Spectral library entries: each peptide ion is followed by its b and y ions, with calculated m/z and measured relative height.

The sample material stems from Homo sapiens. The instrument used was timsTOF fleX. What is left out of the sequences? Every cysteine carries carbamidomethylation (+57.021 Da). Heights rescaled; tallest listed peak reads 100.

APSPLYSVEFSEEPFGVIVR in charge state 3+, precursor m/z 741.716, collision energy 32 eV
(394.245) 53 "y7^2"
(466.266) 20 "b5"
(486.340) 22 "y4"
(543.361) 15 "y5"
(629.329) 31 "b6"
(640.338) 37 "y11^2"
(690.430) 13 "y6"
(716.361) 6 "b7"
(787.482) 100 "y7"
(815.430) 14 "b8"
(916.525) 52 "y8"
(944.472) 22 "b9"
(1045.568) 26 "y9"
(1091.541) 26 "b10"
(1132.600) 29 "y10"
(1178.573) 47 "b11"
(1279.668) 15 "y11"
(1307.615) 34 "b12"
(1408.711) 16 "y12"
(1436.658) 13 "b13"

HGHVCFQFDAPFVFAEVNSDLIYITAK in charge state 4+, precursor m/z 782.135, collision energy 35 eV
(319.198) 33 "y3"
(432.282) 46 "y4"
(433.690) 86 "b7^2"
(507.224) 50 "b8^2"
(564.738) 69 "b9^2"
(591.246) 39 "b5"
(595.345) 27 "y5"
(600.256) 20 "b10^2"
(618.845) 28 "y11^2"
(648.783) 61 "b11^2"
(708.429) 18 "y6"
(722.317) 50 "b12^2"
(738.314) 26 "b6"
(771.851) 100 "b13^2"
(821.513) 28 "y7"
(845.385) 21 "b14^2"
(866.373) 31 "b7"
(880.904) 50 "b15^2"
(936.540) 52 "y8"
(945.425) 53 "b16^2"
(1013.441) 9 "b8"
(1023.572) 37 "y9"
(1051.981) 24 "b18^2"
(1128.468) 15 "b9"
(1137.615) 42 "y10"
(1153.010) 29 "b20^2"
(1199.505) 28 "b10"
(1236.683) 21 "y11"
(1365.726) 21 "y12"
(1443.626) 21 "b12"

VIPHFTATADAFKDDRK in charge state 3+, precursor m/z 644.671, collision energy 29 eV
(497.751) 89 "y8^2"
(533.270) 41 "y9^2"
(636.325) 78 "b12^2"
(661.363) 45 "y5"
(743.370) 71 "y13^2"
(808.431) 12 "y6"
(811.900) 100 "y14^2"
(815.399) 34 "b15^2"
(860.426) 89 "y15^2"
(994.495) 20 "y8"
(1237.617) 83 "y11"

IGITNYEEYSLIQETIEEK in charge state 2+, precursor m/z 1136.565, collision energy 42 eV
(518.282) 65 "y4"
(619.330) 48 "y5"
(748.372) 100 "y6"
(876.431) 75 "y7"
(920.436) 85 "b8"
(989.515) 38 "y8"
(1083.499) 41 "b9"
(1102.599) 14 "y9"

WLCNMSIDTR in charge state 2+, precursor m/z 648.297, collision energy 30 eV
(574.244) 53 "b4"
(591.310) 100 "y5"
(705.285) 97 "b5"
(836.393) 68 "y7"
(996.424) 84 "y8"
(1109.508) 43 "y9"

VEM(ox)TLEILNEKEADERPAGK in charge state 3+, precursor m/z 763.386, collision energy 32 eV
(477.201) 69 "b4"
(550.788) 44 "y10^2"
(590.285) 42 "b5"
(657.368) 45 "y6"
(672.331) 69 "y12^2"
(728.873) 61 "y13^2"
(785.415) 85 "y14^2"
(843.432) 28 "y8"
(849.936) 100 "y15^2"
(906.479) 73 "y16^2"
(945.496) 20 "b8"
(957.002) 45 "y17^2"
(972.474) 25 "y9"
(1030.520) 52 "y18^2"

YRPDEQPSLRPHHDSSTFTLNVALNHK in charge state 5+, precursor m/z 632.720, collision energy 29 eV
(284.172) 60 "y2"
(291.672) 27 "y5^2"
(320.172) 40 "b2"
(398.215) 23 "y3"
(398.227) 49 "y7^2"
(505.293) 45 "y9^2"
(511.299) 31 "y4"
(532.251) 29 "b4"
(582.336) 45 "y5"
(661.294) 38 "b5"
(681.404) 31 "y6"
(738.871) 25 "b12^2"
(773.897) 86 "y14^2"
(789.353) 31 "b6"
(795.447) 35 "y7"
(807.400) 16 "b13^2"
(908.531) 38 "y8"
(1002.470) 35 "b17^2"
(1076.004) 47 "b18^2"
(1126.528) 100 "b19^2"

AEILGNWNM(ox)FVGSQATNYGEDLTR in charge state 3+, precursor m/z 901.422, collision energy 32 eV
(314.171) 40 "b3"
(427.255) 87 "b4"
(484.277) 38 "b5"
(504.278) 37 "y4"
(534.751) 100 "y9^2"
(598.320) 9 "b6"
(634.299) 68 "y11^2"
(690.342) 95 "y6"
(706.326) 72 "y13^2"
(755.860) 70 "y14^2"
(784.399) 49 "b7"
(853.405) 64 "y7"
(898.442) 21 "b8"
(959.934) 82 "y17^2"
(967.448) 22 "y8"
(1068.496) 70 "y9"
(1138.505) 11 "y20^2"
(1139.533) 29 "y10"
(1291.614) 63 "b11"
(1411.645) 34 "y13"
(1435.667) 41 "b13"

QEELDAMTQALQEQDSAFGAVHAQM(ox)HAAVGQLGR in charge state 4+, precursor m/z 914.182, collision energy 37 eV
(387.151) 100 "b3"
(500.235) 62 "b4"
(530.305) 83 "y5"
(615.262) 91 "b5"
(629.373) 40 "y6"
(686.299) 39 "b6"
(696.352) 56 "y13^2"
(700.410) 14 "y7"
(809.915) 47 "y16^2"
(817.340) 58 "b7"
(883.449) 81 "y17^2"
(918.387) 34 "b8"
(918.968) 60 "y18^2"
(962.484) 32 "y19^2"
(1019.997) 66 "y20^2"
(1046.446) 34 "b9"
(1084.027) 90 "y21^2"
(1117.483) 100 "b10"
(1148.548) 83 "y22^2"
(1183.600) 60 "y11"
(1212.577) 38 "y23^2"
(1230.567) 82 "b11"
(1236.061) 12 "b23^2"
(1358.626) 12 "b12"

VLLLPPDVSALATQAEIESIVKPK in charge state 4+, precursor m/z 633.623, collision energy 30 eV
(326.244) 62 "b3"
(439.328) 45 "b4"
(471.329) 47 "y4"
(536.381) 76 "b5"
(671.445) 47 "y6"
(671.882) 64 "y12^2"
(707.401) 83 "y13^2"
(763.943) 23 "y14^2"
(799.462) 79 "y15^2"
(800.488) 100 "y7"
(842.978) 51 "y16^2"
(847.529) 36 "b8"
(913.572) 46 "y8"
(934.561) 70 "b9"
(998.552) 49 "y19^2"
(1005.598) 60 "b10"
(1042.614) 49 "y9"
(1047.078) 61 "y20^2"
(1113.651) 67 "y10"

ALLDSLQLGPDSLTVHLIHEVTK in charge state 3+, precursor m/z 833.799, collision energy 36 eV
(347.229) 45 "y3"
(500.271) 52 "b5"
(538.317) 35 "y9^2"
(613.330) 48 "y5"
(613.356) 16 "b6"
(688.898) 59 "y12^2"
(726.414) 28 "y6"
(741.414) 35 "b7"
(794.938) 28 "y14^2"
(823.449) 100 "y15^2"
(839.499) 16 "y7"
(854.498) 38 "b8"
(879.991) 54 "y16^2"
(944.020) 92 "y17^2"
(944.033) 87 "b18^2"
(976.557) 34 "y8"
(1000.562) 39 "y18^2"
(1044.078) 67 "y19^2"
(1101.592) 50 "y20^2"
(1123.599) 25 "b11"
(1158.134) 34 "y21^2"